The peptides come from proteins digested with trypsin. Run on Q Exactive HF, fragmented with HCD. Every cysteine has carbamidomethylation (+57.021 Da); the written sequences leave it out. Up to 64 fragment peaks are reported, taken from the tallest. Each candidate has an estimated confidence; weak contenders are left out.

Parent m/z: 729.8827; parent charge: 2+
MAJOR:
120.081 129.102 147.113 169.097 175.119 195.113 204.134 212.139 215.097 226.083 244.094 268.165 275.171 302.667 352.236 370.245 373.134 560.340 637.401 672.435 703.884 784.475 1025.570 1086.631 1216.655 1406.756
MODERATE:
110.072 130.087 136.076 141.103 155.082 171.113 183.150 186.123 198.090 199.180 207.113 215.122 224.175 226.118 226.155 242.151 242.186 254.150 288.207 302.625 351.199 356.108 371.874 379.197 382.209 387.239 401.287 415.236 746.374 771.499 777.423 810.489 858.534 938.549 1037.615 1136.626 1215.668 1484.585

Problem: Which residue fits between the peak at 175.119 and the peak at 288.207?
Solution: The step is 113.088; leucine or isoleucine (L/I) has residue mass 113.084 and matches it.

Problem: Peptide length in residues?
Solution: It has 14 residues.

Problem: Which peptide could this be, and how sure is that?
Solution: NEEGGNSVATVLLR - firm, 99%

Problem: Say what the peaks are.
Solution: {"y1": 175.119, "y2": 288.207, "y3": 401.287, "y6": 672.435, "y7": 771.499, "y8": 858.534, "y11": 1086.631, "y12": 1215.668, "b2": 244.094, "b3": 373.134, "b2-H2O": 226.083, "b3-NH3": 356.108}

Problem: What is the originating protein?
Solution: CCT-theta (LOC100831080, I1IKX0), residues 369 to 382.

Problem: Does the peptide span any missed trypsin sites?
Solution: Missed sites: 0.

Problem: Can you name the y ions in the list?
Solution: y1, y2, y3, y6, y7, y8, y11 and y12.

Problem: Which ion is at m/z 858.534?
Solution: At m/z 858.534 the ion is y8, which denotes the last 8 residues (SVATVLLR), charge 1+.